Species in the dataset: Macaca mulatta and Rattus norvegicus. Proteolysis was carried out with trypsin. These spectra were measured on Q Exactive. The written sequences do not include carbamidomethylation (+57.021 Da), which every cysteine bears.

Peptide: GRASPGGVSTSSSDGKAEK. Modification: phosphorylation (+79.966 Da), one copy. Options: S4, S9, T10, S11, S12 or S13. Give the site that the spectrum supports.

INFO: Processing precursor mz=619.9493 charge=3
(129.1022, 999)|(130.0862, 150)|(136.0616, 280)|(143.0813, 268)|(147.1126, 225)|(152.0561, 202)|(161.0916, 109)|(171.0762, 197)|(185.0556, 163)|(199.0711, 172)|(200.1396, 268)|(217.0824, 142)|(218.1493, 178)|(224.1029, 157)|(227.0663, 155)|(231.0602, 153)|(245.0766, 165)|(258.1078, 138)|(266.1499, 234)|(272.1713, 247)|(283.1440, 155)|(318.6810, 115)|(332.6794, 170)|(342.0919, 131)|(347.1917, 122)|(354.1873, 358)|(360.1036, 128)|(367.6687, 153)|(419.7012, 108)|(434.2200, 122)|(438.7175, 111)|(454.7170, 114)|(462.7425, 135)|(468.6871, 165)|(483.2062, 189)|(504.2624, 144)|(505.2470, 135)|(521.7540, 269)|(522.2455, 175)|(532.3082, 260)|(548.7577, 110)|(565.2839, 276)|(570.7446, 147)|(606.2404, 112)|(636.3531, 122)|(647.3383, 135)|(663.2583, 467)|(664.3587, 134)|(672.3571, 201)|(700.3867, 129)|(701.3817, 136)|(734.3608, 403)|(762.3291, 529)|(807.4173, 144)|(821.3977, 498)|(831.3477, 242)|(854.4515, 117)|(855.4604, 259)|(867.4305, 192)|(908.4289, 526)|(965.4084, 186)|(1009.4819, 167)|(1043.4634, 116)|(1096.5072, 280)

The modification is on S4: GRAS[Phospho]PGGVSTSSSDGKAEK. Modification at S4 explains b7 at 663.2583, b8 at 762.3291 and y11 at 1096.5072; modification at S9 does not. The modification must be on S4, not on T10, to fit b7 at 663.2583, b8 at 762.3291 and y11 at 1096.5072. S4, not S11, is consistent with b7 at 663.2583, b8 at 762.3291 and y9 at 908.4289.

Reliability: high
Peak labels:
* 129.1022 = y1-18
* 130.0862 = y1-17
* 147.1126 = y1
* 200.1396 = internal-KA
* 283.1440 = b7-98^2
* 332.6794 = b8-98^2
* 347.1917 = y3
* 354.1873 = b4-98
* 454.7170 = y9^2
* 505.2470 = y10^2
* 532.3082 = y5
* 548.7577 = y11^2
* 565.2839 = b7-98
* 606.2404 = b6
* 647.3383 = y6
* 663.2583 = b7
* 664.3587 = b8-98
* 734.3608 = y7
* 762.3291 = b8
* 821.3977 = y8
* 831.3477 = b9-18
* 908.4289 = y9
* 1009.4819 = y10
* 1096.5072 = y11